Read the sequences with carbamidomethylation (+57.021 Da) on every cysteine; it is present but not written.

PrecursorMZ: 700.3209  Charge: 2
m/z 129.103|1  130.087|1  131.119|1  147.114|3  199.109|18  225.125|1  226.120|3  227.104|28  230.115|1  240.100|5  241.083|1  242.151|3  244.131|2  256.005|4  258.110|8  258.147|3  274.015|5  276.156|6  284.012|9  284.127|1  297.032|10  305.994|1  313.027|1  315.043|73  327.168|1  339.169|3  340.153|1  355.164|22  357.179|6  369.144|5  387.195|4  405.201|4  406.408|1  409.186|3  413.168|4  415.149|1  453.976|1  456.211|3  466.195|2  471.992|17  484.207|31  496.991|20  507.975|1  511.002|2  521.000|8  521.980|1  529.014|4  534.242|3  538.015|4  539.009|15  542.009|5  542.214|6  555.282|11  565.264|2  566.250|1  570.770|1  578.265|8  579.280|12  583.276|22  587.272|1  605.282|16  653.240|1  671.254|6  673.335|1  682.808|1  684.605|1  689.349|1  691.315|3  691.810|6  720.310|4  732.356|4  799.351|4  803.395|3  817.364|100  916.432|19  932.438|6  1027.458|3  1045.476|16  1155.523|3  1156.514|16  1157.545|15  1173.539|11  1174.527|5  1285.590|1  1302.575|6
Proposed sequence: PEQEVPDAEEEK 99%
Theoretical neutral mass: 1398.6151 Da; Intensity explained: 63%; Bond coverage: 11 of 11; Organism: Homo sapiens; Neutral mass: 1398.627 Da
Peak identities: 817.36 (y7) | 484.21 (b4) | 227.10 (b2) | 583.28 (b5) | 355.16 (b3) | 916.43 (y8) | 199.11 (a2) | 1045.48 (y9) | 605.28 (y5) | 1156.51 (y10-NH3) | 1173.54 (y10) | 555.28 (a5) | 258.11 (int EQ) | 578.27 (y10-H2O 2+) | 357.18 (int QEV) | 542.21 (int PDAEE) | 1302.58 (y11) | 691.81 (precursor-NH3 2+) | 671.25 (int PDAEEE) | 276.16 (y2) | 240.10 (int EQ-H2O) | 387.20 (y3-H2O) | 413.17 (int PDAE) | 720.31 (y6) | 799.35 (y7-H2O) | 405.20 (y3) | 258.15 (y2-H2O) | 691.32 (precursor-H2O 2+) | 147.11 (y1) | 409.19 (y7 2+) | 1027.46 (y9-H2O) | 1155.52 (y10-H2O) | 534.24 (y4) | 456.21 (a4) | 339.17 (int QEV-H2O) | 565.26 (b5-H2O) | 466.20 (b4-H2O) | 566.25 (b5-NH3) | 587.27 (y10 2+) | 129.10 (y1-H2O) | 284.13 (int PDA) | 130.09 (y1-NH3) | 327.17 (a3) | 230.12 (int EQ-CO)

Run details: Species of origin: Homo sapiens. Proteins were proteolysed with trypsin. The peptide ions were fragmented by HCD.